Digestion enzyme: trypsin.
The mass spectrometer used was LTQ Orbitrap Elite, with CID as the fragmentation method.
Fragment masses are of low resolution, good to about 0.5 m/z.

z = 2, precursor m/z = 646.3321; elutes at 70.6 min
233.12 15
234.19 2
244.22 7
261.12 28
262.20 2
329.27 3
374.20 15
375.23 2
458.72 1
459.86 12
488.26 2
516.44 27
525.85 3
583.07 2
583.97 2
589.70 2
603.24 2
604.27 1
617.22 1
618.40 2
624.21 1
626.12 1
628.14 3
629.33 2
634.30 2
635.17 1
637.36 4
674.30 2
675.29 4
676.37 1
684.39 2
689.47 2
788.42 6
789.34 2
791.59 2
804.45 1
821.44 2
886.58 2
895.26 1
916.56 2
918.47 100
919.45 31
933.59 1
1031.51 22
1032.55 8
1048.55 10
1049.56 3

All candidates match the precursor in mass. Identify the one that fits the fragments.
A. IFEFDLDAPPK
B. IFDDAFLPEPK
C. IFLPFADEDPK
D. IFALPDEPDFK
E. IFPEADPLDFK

C, which is IFLPFADEDPK. Ion types: b and y; matched: 6 for A, 10 for B, 17 for C, 6 for D and 4 for E.

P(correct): 0.99
Peaks accounted for: y8 (918.47), y8 isotope (919.45), b2 (261.12), y9++ (516.44), y9 (1031.51), b3 (374.20), a2 (233.12), y8++ (459.86), b9 (1048.55), y9 isotope (1032.55), y2 (244.22), prec-H2O++ (637.36), b9 isotope (1049.56), b3 isotope (375.23), y5 (603.24), y7 (821.44), b5 (618.40), b6 (689.47), y4 (488.26)